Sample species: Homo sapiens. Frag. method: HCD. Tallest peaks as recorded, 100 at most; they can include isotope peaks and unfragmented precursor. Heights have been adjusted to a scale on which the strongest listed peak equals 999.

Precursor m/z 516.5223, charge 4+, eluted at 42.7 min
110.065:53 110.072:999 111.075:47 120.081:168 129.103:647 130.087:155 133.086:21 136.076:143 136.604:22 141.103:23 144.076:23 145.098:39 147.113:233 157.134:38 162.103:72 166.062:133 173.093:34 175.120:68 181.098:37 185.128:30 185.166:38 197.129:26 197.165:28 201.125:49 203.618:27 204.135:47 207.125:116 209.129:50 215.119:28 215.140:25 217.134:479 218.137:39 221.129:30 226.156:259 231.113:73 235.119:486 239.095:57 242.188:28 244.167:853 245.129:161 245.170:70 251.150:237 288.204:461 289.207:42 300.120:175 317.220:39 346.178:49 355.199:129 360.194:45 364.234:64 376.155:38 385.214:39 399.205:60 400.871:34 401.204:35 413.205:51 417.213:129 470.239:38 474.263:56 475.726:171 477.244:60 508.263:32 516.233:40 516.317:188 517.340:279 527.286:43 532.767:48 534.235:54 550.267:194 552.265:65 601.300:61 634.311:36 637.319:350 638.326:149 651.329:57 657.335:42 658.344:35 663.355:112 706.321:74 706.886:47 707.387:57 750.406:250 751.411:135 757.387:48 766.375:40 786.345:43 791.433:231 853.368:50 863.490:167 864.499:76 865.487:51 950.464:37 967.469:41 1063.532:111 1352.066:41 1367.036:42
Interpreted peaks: 110.072 Imm-H, 111.075 Imm-H M+1, 120.081 Imm-F, 129.103 y1-H2O, 130.087 y1-NH3, 136.076 Imm-Y, 145.098 int TA-CO, 147.113 y1, 173.093 int TA, 207.125 int PH-CO, 217.134 a2, 218.137 a2 M+1, 226.156 y2-H2O, 235.119 int PH, 244.167 y2, 245.129 b2, 245.170 y2 M+1, 251.150 int IH, 300.120 int PSD, 346.178 b3, 355.199 y3-H2O, 364.234 int IHL, 399.205 b4-H2O, 400.871 b11+++, 401.204 b11+++ M+1, 413.205 int PSDI, 417.213 b4, 474.263 y4, 475.726 b9++, 534.235 int PHPSD, 550.267 int PSDIH, 637.319 y5, 638.326 y5 M+1, 651.329 b6, 657.335 b12++, 706.886 y12++, 707.387 y12++ M+1, 750.406 y6, 751.411 y6 M+1, 863.490 y7, 864.499 y7 M+1, 1063.532 b10
Peptide: PFTAPHPSDIHLLYTEPK (0.99)
Precursor error: +3.7 ppm; Bonds covered: 12 of 17; Protein's organism: Homo sapiens